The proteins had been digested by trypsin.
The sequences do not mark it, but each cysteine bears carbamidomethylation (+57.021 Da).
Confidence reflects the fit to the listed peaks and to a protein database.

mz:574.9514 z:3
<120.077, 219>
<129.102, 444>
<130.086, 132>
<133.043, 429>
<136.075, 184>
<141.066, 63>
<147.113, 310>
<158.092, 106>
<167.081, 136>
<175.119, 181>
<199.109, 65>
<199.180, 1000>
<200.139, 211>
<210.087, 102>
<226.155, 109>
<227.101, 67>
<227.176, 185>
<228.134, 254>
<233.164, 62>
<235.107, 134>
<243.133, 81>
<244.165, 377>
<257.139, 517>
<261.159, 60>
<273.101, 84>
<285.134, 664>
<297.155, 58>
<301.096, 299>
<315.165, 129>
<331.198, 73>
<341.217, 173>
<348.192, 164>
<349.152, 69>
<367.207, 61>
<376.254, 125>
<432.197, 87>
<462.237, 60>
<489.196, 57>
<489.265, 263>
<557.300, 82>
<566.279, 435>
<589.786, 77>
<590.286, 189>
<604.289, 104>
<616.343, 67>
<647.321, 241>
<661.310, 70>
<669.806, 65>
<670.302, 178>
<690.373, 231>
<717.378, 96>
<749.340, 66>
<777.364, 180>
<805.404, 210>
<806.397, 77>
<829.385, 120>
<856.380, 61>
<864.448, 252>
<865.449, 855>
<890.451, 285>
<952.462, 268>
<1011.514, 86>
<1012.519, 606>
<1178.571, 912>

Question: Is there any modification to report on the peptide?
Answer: No.

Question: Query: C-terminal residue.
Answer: Lysine (K).

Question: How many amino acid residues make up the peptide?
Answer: Its length is 15 residues.

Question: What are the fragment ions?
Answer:
147.11	y1+
376.25	y3+
690.37	y6+
805.40	y7+
952.46	y8+
1178.57	y10+
589.79	y10++
669.81	y11++
227.18	b2+
129.10	y1-H2O+
130.09	y1-NH3+
199.18	a2+
489.20	internal-PEFD
133.04	imm C(cam)

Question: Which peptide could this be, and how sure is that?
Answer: LIGTCPEFDAQDTKK - 99%

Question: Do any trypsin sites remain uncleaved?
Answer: Yes; the enzyme missed 1, after K14.

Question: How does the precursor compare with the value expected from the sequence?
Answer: Calculation gives m/z 574.9504, hence an error of +1.7 ppm.

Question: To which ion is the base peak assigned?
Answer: At m/z 199.180: a2+, corresponding to the first 2 residues (LI), charge 1+, minus CO.